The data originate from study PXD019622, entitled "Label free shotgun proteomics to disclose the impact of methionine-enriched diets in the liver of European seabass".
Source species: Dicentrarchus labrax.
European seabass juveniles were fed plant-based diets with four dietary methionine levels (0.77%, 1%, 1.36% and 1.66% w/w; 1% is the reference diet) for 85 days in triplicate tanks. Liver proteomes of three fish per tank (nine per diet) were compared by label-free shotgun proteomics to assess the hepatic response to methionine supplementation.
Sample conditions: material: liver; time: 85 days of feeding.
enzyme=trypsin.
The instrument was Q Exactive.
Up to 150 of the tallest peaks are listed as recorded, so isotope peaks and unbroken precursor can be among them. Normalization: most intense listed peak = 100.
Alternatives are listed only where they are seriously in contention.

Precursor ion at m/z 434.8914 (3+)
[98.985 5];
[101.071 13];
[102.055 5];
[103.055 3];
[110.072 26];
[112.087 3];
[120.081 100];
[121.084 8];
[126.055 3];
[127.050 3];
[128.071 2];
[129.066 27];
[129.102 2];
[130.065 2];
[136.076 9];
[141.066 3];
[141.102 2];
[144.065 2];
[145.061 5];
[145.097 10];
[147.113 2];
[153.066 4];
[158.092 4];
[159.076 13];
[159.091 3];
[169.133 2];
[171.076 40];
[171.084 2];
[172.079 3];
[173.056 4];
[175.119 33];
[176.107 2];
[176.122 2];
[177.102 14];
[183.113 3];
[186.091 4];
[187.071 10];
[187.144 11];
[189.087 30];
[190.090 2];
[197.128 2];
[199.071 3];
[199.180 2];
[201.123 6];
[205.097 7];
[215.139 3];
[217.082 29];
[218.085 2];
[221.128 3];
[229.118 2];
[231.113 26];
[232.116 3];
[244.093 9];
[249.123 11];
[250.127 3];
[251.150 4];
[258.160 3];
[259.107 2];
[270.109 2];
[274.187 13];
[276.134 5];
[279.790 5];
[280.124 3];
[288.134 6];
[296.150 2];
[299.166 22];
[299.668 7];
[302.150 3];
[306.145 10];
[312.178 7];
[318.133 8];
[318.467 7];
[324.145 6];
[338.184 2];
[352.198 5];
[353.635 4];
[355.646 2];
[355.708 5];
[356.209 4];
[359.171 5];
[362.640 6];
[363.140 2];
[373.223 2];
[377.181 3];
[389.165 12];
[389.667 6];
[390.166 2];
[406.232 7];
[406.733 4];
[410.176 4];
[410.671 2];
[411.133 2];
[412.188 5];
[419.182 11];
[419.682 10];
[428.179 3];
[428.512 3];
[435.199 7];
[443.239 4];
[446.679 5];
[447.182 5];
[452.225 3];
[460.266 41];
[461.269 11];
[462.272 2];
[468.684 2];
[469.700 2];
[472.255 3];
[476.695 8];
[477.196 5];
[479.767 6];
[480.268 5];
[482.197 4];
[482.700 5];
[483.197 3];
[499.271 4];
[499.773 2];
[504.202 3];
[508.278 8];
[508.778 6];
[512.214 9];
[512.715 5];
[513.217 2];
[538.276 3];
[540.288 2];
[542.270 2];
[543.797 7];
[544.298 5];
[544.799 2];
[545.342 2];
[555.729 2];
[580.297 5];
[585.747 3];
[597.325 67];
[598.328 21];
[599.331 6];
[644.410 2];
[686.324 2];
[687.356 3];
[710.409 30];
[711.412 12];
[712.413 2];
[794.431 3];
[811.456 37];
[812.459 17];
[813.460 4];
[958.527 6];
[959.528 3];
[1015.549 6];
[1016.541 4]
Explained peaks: 175.12 y1, 274.19 y2, 460.27 y3, 597.33 y4, 299.17 y4^2, 710.41 y5, 355.71 y5^2, 811.46 y6, 406.23 y6^2, 958.53 y7, 479.77 y7^2, 1015.55 y8, 508.28 y8^2, 543.80 y9^2, 217.08 b2, 158.09 y1-NH3, 443.24 y3-NH3, 580.30 y4-NH3, 794.43 y6-NH3, 499.27 y8-H2O^2, 199.07 b2-H2O, 270.11 b3-H2O, 189.09 a2, 101.07 internal AG-CO, 129.07 internal AG, 159.08 internal DA-CO, 177.10 internal GF-CO, 187.07 internal DA, 187.14 internal TL-CO, 197.13 internal TL-H2O, 205.10 internal GF, 215.14 internal TL, 221.13 internal FT-CO, 231.11 internal FT-H2O, 244.09 internal DAG, 249.12 internal FT, 251.15 internal LH, 276.13 internal AGF, 288.13 internal GFT-H2O, 296.15 internal HW-CO, 306.15 internal GFT, 324.15 internal HW, 352.20 internal TLH, 377.18 internal AGFT, 538.28 internal TLHW, 110.07 H immonium, 112.09 R-NH3 immonium, 120.08 F immonium, 159.09 W immonium, 121.08 F immonium M+1, 176.12 y1 M+1, 190.09 a2 M+1, 218.09 b2 M+1, 232.12 internal FT-H2O M+1, 250.13 internal FT M+1, 299.67 y4^2 M+1, 356.21 y5^2 M+1, 406.73 y6^2 M+1, 461.27 y3 M+1, 462.27 y3 M+2, 480.27 y7^2 M+1, 499.77 y8-H2O^2 M+1, 508.78 y8^2 M+1, 544.30 y9^2 M+1, 544.80 y9^2 M+2, 598.33 y4 M+1, 599.33 y4 M+2, 711.41 y5 M+1, 712.41 y5 M+2, 812.46 y6 M+1, 813.46 y6 M+2, 959.53 y7 M+1
Rank 1: TDAGFTLHWVR - 99%
Formula: C60H87N17O16 | Precursor neutral mass: 1301.652 Da